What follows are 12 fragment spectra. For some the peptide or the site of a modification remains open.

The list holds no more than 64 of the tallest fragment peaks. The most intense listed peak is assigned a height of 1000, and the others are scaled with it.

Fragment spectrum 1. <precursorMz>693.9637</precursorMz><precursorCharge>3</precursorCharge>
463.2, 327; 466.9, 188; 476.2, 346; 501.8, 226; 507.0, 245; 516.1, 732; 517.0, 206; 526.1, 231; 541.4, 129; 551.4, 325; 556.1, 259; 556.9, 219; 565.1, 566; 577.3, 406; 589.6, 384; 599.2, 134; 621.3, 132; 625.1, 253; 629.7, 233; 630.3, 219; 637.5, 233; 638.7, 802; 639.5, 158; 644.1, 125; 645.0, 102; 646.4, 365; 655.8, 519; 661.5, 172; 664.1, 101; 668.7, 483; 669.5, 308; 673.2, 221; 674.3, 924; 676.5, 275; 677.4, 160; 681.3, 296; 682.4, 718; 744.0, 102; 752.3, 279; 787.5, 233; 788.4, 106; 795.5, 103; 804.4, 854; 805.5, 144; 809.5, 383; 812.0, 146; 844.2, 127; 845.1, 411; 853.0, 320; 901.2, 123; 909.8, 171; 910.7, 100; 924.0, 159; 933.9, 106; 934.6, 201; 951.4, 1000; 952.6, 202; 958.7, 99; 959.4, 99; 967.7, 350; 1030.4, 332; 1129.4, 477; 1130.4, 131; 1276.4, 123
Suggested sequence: S[Phospho]NSDGRDAFVFLNNSNDK
ID confidence: possible
Alternatives: SNS[Phospho]DGRDAFVFLNNSNDK (possible)
Annotated peaks (best match): 951.4: y8, 804.4: y7, 638.7: b11^2+, 516.1: b9^2+ or b10-H3PO4^2+, 565.1: b10^2+, 1129.4: b10, 577.3: y5, 809.5: b14^2+, 646.4: b12-H3PO4^2+, 967.7: b17^2+, 1030.4: b9, 463.2: y4, 853.0: b15^2+, 752.3: b13^2+, 526.1: y9^2+, 952.6: y8 iso1, 466.9: b9-H3PO4^2+, 661.5: precursor-H3PO4^3+, 909.8: b16^2+, 805.5: y7 iso1, 599.2: b6-H3PO4 or y10^2+, 1130.4: b10 iso1, 1276.4: b11

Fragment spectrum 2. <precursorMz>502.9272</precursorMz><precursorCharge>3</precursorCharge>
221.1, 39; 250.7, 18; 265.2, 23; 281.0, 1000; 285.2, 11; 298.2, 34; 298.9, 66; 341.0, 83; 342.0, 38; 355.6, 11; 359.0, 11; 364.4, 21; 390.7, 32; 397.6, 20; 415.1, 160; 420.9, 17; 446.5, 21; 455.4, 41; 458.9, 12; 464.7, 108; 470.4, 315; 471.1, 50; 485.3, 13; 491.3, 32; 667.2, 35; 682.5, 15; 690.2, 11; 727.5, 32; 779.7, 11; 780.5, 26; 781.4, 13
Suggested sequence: no reliable match

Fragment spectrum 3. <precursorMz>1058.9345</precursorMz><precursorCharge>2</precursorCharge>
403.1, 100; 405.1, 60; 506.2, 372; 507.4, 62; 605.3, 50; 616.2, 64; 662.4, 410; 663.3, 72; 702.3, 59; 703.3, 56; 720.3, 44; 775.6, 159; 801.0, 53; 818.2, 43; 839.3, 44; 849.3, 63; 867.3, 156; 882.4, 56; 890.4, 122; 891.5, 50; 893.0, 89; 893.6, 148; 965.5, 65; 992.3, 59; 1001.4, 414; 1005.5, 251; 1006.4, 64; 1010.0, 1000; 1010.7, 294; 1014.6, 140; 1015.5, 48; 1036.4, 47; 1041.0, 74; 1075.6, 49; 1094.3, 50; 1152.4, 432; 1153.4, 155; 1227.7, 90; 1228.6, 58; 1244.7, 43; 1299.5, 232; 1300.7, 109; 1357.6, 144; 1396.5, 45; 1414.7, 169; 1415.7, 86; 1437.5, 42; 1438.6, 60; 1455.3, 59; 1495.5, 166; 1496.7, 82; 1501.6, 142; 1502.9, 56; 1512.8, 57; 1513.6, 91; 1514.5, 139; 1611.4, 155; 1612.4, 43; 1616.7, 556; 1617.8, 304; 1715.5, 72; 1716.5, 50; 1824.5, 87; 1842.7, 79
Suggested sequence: SFS[Phospho]VDSDFFDDLGVTEEK
ID confidence: probable
Alternatives: S[Phospho]FSVDSDFFDDLGVTEEK (unlikely)
Annotated peaks (best match): 1010.0: precursor-H3PO4^2+, 1616.7: y14, 1152.4: y10, 662.4: y6, 506.2: y4, 1617.8: y14 iso1, 1005.5: y9, 1299.5: y11, 1414.7: y12, 775.6: y7, 867.3: b8-H3PO4, 1153.4: y10 iso1, 1611.4: b14, 1357.6: b12-H3PO4, 1501.6: y13, 1014.6: b9-H3PO4, 890.4: y8, 403.1: b4-H3PO4, 1513.6: b14-H3PO4, 893.0: y16-H3PO4^2+, 1415.7: y12 iso1, 663.3: y6 iso1, 965.5: b8, 1006.4: y9 iso1, 616.2: b5, 507.4: y4 iso1, 405.1: y3, 891.5: y8 iso1, 1094.3: b9-H2O, 1396.5: y12-H2O, 720.3: b7-H3PO4, 818.2: b7, 1244.7: b11-H3PO4, 1612.4: b14 iso1, 1437.5: b12-H2O

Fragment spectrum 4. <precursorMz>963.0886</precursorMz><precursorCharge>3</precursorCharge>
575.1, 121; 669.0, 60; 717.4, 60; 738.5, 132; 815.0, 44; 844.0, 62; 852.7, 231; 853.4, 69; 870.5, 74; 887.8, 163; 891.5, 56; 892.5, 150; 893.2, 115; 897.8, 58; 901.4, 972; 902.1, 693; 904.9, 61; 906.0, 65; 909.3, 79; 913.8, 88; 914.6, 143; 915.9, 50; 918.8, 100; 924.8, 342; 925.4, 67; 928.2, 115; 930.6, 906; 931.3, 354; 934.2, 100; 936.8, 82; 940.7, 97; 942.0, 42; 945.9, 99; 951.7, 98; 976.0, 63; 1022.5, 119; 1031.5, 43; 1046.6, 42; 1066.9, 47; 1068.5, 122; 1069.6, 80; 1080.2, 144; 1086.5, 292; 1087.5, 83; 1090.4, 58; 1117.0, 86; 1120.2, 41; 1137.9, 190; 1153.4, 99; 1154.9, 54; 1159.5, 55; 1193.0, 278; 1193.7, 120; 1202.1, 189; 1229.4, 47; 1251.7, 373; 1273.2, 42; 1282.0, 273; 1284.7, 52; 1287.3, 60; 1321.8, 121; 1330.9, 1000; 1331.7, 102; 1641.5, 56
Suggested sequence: NISAVEDDEIPTGNGEVS[Phospho]NQPSQNHR
ID confidence: likely
Alternatives: NISAVEDDEIPTGNGEVSNQPS[Phospho]QNHR (unlikely)
Annotated peaks (best match): 1330.9: y24^2+, 901.4: y16^2+, 930.6: precursor-H3PO4^3+, 1251.7: y22^2+, 1086.5: b10, 1193.0: y21-H2O^2+, 1137.9: y20^2+, 1202.1: y21^2+, 887.8: y24^3+, 892.5: y16-H2O^2+ or y25-H3PO4^3+, 1080.2: y19^2+, 738.5: y6, 1068.5: b10-H2O, 575.1: y10-H3PO4^2+, 1321.8: y24-H2O^2+, 1022.5: y18^2+, 1087.5: b10 iso1, 1069.6: b10-H2O iso1, 844.0: y15-H2O^2+, 1287.3: y23^2+, 1284.7: b12

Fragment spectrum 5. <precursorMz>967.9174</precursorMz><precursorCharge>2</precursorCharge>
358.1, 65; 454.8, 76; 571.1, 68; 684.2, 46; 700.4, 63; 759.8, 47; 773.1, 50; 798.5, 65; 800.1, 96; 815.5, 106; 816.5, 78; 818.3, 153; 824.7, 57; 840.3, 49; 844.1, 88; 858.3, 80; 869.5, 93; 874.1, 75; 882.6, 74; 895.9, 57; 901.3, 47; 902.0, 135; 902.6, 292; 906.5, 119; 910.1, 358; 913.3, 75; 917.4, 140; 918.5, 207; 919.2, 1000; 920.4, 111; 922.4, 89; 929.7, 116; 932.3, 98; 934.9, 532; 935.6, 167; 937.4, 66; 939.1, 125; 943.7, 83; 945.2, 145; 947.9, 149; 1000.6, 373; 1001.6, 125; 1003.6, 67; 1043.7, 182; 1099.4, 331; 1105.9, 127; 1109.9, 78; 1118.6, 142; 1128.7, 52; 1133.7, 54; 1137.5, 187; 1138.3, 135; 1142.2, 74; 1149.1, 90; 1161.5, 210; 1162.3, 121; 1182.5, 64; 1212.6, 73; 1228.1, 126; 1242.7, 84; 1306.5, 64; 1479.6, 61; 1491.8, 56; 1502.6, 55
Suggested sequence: TSVAGC[Carbamidomethyl]FLVSDNLDGGS[Phospho]R
ID confidence: confident
Alternatives: nothing close
Annotated peaks: 919.2: precursor-H3PO4^2+, 1000.6: y9, 1099.4: y10, 902.6: y9-H3PO4, 1137.5: b11, 818.3: b8-H2O, 917.4: y17^2+ or b9-H2O, 815.5: y8-H3PO4, 874.1: y16^2+, 913.3: y8, 1212.6: y11, 571.1: y5, 798.5: y7, 358.1: y4-H3PO4, 700.4: y7-H3PO4, 1479.6: b14, 1502.6: y13-NH3, 684.2: y6

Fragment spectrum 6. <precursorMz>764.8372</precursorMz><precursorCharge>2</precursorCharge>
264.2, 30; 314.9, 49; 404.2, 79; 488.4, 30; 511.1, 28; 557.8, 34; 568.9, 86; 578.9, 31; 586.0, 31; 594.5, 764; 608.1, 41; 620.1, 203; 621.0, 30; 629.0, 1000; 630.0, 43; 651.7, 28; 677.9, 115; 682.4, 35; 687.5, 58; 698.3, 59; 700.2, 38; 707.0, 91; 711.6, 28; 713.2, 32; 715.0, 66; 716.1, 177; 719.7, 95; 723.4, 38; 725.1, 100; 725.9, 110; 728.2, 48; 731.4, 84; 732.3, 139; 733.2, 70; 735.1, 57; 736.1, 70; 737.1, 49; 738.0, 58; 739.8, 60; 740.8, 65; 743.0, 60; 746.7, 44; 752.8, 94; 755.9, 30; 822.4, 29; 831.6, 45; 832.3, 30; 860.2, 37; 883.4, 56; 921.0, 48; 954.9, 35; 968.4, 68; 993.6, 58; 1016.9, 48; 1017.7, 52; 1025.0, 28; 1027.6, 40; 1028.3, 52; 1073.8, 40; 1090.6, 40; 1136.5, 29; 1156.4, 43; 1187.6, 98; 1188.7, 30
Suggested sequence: SSS[Phospho]PPGNVDGFSIGK
ID confidence: probable
Alternatives: nothing close
Annotated peaks: 629.0: y13-H3PO4^2+, 594.5: y12^2+, 716.1: precursor-H3PO4^2+, 677.9: y13^2+, 1187.6: y12, 707.0: b7, 404.2: y4, 993.6: y10, 1027.6: b11-H3PO4, 1090.6: y11, 723.4: y7, 1188.7: y12 iso1, 822.4: y8

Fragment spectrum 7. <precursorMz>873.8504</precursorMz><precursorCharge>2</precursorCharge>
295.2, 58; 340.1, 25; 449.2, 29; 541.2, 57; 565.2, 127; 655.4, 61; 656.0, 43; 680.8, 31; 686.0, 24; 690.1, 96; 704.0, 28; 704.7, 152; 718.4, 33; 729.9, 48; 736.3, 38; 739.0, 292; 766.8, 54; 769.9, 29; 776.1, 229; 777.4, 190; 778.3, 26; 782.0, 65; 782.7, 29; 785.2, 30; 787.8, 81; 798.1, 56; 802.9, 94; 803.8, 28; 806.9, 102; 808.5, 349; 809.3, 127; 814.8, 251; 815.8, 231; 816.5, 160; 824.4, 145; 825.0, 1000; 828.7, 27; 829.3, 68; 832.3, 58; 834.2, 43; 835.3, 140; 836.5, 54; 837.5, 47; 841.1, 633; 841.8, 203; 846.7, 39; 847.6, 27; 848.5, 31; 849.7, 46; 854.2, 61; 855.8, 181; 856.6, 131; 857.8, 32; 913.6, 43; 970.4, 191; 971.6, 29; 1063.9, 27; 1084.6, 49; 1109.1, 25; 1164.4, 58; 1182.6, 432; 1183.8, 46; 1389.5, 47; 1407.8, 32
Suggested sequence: ATS[Phospho]PQPDGPSSTGGS[Phospho]LK
ID confidence: likely
Alternatives: ATS[Phospho]PQPDGPSS[Phospho]TGGSLK (unlikely); ATS[Phospho]PQPDGPS[Phospho]STGGSLK (unlikely)
Annotated peaks (best match): 825.0: precursor-H3PO4^2+, 1182.6: y12, 739.0: y15-H3PO4^2+, 970.4: y10, 777.4: b7, 816.5: y8, 704.7: y14^2+, 565.2: b5, 787.8: y15^2+, 541.2: y5, 1084.6: y12-H3PO4, 1389.5: b15-H3PO4, 834.2: b8, 736.3: b8-H3PO4, 718.4: y8-H3PO4, 1407.8: y14, 971.6: y10 iso1, 778.3: b7 iso1, 340.1: b3

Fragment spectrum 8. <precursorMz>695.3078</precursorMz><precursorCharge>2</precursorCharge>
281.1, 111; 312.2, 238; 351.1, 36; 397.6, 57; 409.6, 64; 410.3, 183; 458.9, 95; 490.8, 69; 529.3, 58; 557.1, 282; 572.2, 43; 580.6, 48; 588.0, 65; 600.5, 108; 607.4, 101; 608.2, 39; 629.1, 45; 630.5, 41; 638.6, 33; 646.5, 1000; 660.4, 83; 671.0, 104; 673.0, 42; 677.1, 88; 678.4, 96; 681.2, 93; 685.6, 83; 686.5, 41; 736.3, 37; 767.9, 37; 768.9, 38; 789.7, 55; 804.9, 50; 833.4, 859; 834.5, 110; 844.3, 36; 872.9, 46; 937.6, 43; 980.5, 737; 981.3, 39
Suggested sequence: S[Phospho]LEFPEPTSFR
ID confidence: confident
Alternatives: nothing close
Annotated peaks: 646.5: precursor-H3PO4^2+, 833.4: y7, 980.5: y8, 557.1: b4, 312.2: b3-H3PO4, 410.3: b3, 281.1: b2, 834.5: y7 iso1, 607.4: y5, 490.8: y8^2+, 529.3: a4, 608.2: y5 iso1, 736.3: y6

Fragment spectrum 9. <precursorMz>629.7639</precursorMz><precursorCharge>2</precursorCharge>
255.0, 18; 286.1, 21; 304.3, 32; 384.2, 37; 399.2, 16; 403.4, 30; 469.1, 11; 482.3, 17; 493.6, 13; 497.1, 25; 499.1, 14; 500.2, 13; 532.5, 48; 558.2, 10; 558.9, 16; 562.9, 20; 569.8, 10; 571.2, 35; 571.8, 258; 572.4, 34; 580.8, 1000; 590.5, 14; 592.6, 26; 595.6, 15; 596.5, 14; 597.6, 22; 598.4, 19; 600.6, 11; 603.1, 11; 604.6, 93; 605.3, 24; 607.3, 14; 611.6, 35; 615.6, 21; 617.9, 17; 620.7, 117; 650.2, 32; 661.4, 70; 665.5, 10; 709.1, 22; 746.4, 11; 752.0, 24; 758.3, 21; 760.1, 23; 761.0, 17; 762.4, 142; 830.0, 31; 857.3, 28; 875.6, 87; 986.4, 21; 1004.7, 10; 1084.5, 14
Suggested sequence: S[Phospho]SELTEEVER
ID confidence: likely
Alternatives: SS[Phospho]ELTEEVER (unlikely)
Annotated peaks (best match): 580.8: precursor-H3PO4^2+, 762.4: y6, 620.7: precursor-H2O^2+, 875.6: y7, 661.4: y5, 532.5: y4, 384.2: b3, 304.3: y2, 403.4: y3, 497.1: b4, 986.4: b9-H3PO4, 286.1: b3-H3PO4, 399.2: b4-H3PO4, 1084.5: b9

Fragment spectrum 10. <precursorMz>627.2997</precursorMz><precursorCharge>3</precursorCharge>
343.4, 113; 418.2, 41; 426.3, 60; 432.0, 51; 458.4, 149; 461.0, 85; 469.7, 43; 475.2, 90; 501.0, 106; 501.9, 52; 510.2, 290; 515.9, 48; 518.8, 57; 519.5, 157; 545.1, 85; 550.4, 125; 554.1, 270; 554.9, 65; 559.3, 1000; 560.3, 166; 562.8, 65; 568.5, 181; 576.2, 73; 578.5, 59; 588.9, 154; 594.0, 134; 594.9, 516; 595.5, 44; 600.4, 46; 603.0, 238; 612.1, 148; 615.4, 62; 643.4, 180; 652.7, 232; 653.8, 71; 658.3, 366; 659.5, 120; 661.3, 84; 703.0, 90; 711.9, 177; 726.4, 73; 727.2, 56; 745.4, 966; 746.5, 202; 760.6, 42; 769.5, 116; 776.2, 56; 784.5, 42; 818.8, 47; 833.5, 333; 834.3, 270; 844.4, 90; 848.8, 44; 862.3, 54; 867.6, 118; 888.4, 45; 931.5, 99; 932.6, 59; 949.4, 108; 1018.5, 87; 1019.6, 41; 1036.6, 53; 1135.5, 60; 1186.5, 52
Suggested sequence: S[Phospho]PSSHPYLSVSVTDPVK
ID confidence: likely
Alternatives: SPS[Phospho]SHPYLSVSVTDPVK (unlikely); SPSS[Phospho]HPYLSVSVTDPVK (unlikely)
Annotated peaks (best match): 559.3: y5, 745.4: y7, 594.9: precursor-H3PO4^3+, 658.3: y6, 603.0: b11-H2O^2+, 746.5: y7 iso1, 568.5: b10^2+, 711.9: b13^2+, 560.3: y5 iso1, 519.5: b10-H3PO4^2+, 458.4: y4, 612.1: b11^2+, 659.5: y6 iso1, 867.6: b16^2+, 769.5: b14^2+, 343.4: y3, 949.4: b8, 931.5: y9, 844.4: y8, 475.2: b8^2+, 703.0: b13-H2O^2+, 1018.5: b9-H2O, 661.3: b12^2+, 576.2: b5, 562.8: b11-H3PO4^2+, 1135.5: b10, 426.3: b8-H3PO4^2+, 932.6: y9 iso1, 518.8: b9^2+, 1036.6: b9, 818.8: b16-H3PO4^2+, 469.7: b9-H3PO4^2+, 1019.6: b9-H2O iso1

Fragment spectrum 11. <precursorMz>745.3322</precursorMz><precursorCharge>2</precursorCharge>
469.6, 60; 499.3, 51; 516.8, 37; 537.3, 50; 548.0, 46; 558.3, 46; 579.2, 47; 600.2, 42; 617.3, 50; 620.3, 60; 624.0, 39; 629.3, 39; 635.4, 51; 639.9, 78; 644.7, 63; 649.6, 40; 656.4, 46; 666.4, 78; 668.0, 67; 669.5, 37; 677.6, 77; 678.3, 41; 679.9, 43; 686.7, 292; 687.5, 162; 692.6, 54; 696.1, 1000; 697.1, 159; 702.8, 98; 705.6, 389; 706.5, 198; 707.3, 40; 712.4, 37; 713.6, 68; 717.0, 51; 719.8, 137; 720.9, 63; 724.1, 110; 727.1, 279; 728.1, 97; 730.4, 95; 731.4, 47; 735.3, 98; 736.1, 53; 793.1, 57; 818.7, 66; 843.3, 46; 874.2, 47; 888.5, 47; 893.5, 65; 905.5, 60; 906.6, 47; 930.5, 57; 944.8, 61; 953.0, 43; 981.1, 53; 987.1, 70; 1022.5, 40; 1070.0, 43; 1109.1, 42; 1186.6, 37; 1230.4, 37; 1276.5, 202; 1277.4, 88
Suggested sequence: NVS[Phospho]SENIENYLK
ID confidence: likely
Alternatives: NVSS[Phospho]ENIENYLK (unlikely)
Annotated peaks (best match): 696.1: precursor-H3PO4^2+, 1276.5: y10, 1277.4: y10 iso1, 666.4: y5, 893.5: y7, 499.3: b5-H3PO4, 537.3: y4, 579.2: b5-H2O, 1022.5: y8, 1230.4: b10

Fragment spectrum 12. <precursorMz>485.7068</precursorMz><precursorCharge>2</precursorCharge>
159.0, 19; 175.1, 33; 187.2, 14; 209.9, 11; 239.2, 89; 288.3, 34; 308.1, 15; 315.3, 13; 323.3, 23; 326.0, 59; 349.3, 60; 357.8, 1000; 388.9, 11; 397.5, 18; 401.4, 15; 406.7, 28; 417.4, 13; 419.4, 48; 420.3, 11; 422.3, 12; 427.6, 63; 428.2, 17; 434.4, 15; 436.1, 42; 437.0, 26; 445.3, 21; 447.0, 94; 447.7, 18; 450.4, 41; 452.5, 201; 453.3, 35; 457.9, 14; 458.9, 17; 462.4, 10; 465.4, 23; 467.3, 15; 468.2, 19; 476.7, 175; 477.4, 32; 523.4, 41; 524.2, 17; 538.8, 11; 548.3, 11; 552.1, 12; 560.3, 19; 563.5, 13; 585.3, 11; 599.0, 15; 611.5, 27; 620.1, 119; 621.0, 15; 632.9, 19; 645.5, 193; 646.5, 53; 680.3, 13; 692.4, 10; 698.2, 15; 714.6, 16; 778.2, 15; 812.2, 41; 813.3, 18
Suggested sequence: ASS[Phospho]PEMIR
ID confidence: confident
Alternatives: nothing close
Annotated peaks: 357.8: y6-H3PO4^2+, 645.5: y5, 476.7: precursor-H2O^2+, 326.0: b3, 646.5: y5 iso1, 419.4: y3, 450.4: y7^2+, 812.2: y6, 288.3: y2, 175.1: y1, 406.7: y6^2+, 323.3: y5^2+, 813.3: y6 iso1, 585.3: b6-H3PO4, 420.3: y3 iso1

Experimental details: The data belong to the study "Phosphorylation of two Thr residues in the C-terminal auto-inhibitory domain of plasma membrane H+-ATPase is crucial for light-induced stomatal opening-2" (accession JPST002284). Species of origin: Arabidopsis thaliana. Protease: trypsin. The instrument was LTQ Orbitrap. Fragment tolerance: 0.5 m/z.